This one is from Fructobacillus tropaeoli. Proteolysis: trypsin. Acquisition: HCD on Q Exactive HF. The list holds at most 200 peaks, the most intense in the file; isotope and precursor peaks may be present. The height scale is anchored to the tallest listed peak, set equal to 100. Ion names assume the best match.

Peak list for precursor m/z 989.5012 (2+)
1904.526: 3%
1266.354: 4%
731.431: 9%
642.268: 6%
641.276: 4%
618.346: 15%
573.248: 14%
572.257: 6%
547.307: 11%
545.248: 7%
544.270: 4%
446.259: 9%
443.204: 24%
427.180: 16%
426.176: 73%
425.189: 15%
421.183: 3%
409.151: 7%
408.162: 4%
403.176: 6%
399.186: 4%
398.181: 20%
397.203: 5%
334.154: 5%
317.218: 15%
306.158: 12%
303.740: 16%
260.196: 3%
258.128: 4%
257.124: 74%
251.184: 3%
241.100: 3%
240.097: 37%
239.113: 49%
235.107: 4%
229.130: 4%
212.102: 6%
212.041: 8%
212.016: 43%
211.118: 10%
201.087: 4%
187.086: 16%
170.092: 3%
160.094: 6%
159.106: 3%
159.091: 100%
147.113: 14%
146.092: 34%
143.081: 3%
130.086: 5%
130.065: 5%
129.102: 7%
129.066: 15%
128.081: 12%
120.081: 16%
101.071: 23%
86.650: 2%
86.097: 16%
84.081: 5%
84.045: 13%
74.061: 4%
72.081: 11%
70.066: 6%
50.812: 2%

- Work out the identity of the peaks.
  147.113 [y1 +K] | 260.196 [y2 +L] | 317.218 [y3 +G] | 446.259 [y4 +E] | 547.307 [y5 +T] | 618.346 [y6 +A] | 731.431 [y7 +L] | 257.124 [b2 +QQ] | 443.204 [b3 +W] | 129.102 [y1-H2O] | 130.086 [y1-NH3] | 239.113 [b2-H2O] | 240.097 [b2-NH3] | 425.189 [b3-H2O] | 426.176 [b3-NH3] | 572.257 [b4-H2O] | 573.248 [b4-NH3] | 101.071 [a1] | 229.130 [a2] | 143.081 [int AA] | 201.087 [int AE] | 235.107 [int FS] | 306.158 [int WF-CO] | 334.154 [int WF] | 72.081 [immonium V] | 74.061 [immonium T] | 84.045 [immonium E-H2O] | 84.081 [immonium K-NH3] | 86.097 [immonium L/I] | 120.081 [immonium F] | 159.091 [immonium W] | 160.094 [immonium W isotope] | 241.100 [b2-NH3 isotope] | 258.128 [b2 isotope] | 427.180 [b3-NH3 isotope]

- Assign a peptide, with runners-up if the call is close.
  QQWFSAAEAEVLATEGLK (prob. 0.99)

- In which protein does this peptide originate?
  Phosphoketolase (FTRO_0080320, A0A3F3H105), residues 608 to 625.

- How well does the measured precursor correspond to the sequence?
  Using the theoretical m/z of 989.4995, one obtains an error of +1.8 ppm.

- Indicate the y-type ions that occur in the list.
  y1, y2, y3, y4, y5, y6 and y7.